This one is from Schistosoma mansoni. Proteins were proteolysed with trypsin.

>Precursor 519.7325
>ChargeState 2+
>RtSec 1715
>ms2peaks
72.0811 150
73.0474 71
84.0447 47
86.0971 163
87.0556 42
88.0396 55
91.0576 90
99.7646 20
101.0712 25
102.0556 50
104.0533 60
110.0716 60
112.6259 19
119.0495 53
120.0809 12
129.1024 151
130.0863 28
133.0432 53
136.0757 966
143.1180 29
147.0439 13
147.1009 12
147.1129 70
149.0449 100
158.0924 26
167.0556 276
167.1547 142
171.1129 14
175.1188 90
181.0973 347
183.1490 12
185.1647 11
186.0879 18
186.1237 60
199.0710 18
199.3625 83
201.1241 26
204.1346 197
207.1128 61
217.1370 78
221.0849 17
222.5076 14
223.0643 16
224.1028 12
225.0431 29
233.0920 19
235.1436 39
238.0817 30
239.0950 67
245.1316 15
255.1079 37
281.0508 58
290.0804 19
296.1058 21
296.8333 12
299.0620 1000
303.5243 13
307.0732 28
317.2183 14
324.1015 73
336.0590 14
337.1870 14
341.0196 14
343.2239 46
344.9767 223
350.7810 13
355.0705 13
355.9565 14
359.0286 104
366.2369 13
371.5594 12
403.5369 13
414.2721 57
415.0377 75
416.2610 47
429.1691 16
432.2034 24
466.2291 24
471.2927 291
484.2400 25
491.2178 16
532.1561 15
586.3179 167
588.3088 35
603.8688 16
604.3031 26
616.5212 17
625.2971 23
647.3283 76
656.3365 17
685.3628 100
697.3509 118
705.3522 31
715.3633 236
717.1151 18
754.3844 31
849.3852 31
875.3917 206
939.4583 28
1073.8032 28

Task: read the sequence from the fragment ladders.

The precursor ion (m/z 519.7325, charge 2+) has a neutral mass of 1037.450 Da.

From the C-terminus, the y series, with water plus one proton (19.018) as its origin:
y1 147.1129: +128.0951 = K
y2 204.1346: +57.0217 = G
y3 317.2183: +113.0837 = L/I
y4 414.2721: +97.0538 = P
y5 471.2927: +57.0206 = G
y6 586.3179: +115.0252 = D
y7 715.3633: +129.0454 = E
y8 875.3917: +160.0284 = C(+57.02)
Subtracting the last y ion from MH+: 163.07 = Y

Sequence matched: YC(cam)EDGPLGK (theoretical mass 1037.449 Da). The mass differences alone cannot distinguish L from I.

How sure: 99%
Fragment matches:
m/z 147.1129: y1
m/z 204.1346: y2
m/z 317.2183: y3
m/z 414.2721: y4
m/z 471.2927: y5
m/z 586.3179: y6
m/z 715.3633: y7
m/z 875.3917: y8
m/z 324.1015: b2
m/z 129.1024: y1-H2O
m/z 130.0863: y1-NH3
m/z 186.1237: y2-H2O
m/z 697.3509: y7-H2O
m/z 296.1058: a2
m/z 84.0447: immonium E-H2O
m/z 86.0971: immonium L/I
m/z 88.0396: immonium D
m/z 102.0556: immonium E
m/z 133.0432: immonium C(cam)
m/z 136.0757: immonium Y